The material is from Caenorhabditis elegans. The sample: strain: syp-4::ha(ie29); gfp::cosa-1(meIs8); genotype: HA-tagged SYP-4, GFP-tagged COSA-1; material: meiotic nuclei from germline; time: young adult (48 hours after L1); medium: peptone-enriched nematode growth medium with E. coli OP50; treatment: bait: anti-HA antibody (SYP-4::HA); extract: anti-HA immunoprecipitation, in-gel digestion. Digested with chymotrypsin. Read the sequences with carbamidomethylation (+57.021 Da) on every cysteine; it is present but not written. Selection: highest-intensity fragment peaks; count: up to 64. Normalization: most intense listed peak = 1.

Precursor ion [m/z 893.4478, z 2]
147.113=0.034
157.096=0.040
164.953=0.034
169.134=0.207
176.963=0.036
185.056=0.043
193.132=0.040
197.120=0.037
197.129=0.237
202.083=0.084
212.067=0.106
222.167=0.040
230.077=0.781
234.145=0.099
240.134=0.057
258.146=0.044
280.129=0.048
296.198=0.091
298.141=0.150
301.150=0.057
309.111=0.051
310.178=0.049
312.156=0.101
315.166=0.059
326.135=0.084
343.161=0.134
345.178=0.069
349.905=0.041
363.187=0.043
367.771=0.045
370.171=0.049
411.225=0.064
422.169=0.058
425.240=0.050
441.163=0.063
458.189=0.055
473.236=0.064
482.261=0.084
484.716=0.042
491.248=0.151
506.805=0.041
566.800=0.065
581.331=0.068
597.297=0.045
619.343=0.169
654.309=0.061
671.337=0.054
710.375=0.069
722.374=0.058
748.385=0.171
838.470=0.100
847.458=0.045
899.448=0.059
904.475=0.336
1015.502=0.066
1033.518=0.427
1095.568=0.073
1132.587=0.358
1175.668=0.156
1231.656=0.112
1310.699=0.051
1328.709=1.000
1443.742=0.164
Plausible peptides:
- DNIDPVVEGVEKQESK (very high, 99%)
Elemental formula: C75H124N20O30
Monoisotopic mass: 1784.8792 Da
Bond coverage: 14 of 15
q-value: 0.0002
Residues the ladder does not order: D1-N2
Assigned peaks: 1328.709 (y12), 230.077 (b2), 1033.518 (y9), 1132.587 (y10), 904.475 (y8), 197.129 (internal-PV), 169.134 (internal-PV-CO), 748.385 (y6), 619.343 (y5), 1443.742 (y13), 491.248 (y4), 343.161 (b3), 1231.656 (y11), 212.067 (b2-H2O), 312.156 (internal-DPV), 234.145 (y2), 296.198 (internal-PVV), 202.083 (a2), 326.135 (b3-NH3), 482.261 (internal-PVVEG), 345.178 (y3-H2O), 581.331 (internal-PVVEGV), 1015.502 (y9-H2O), 566.800 (y10 2+), 411.225 (internal-DPVV), 473.236 (y4-H2O), 441.163 (b4-NH3), 654.309 (b6), 315.166 (a3), 722.374 (y13 2+), 240.134 (internal-EK-H2O), 458.189 (b4), 1310.699 (y12-H2O), 425.240 (internal-IDPV), 847.458 (y7), 258.146 (internal-EK), 363.187 (y3), 157.096 (internal-GV), 147.113 (y1)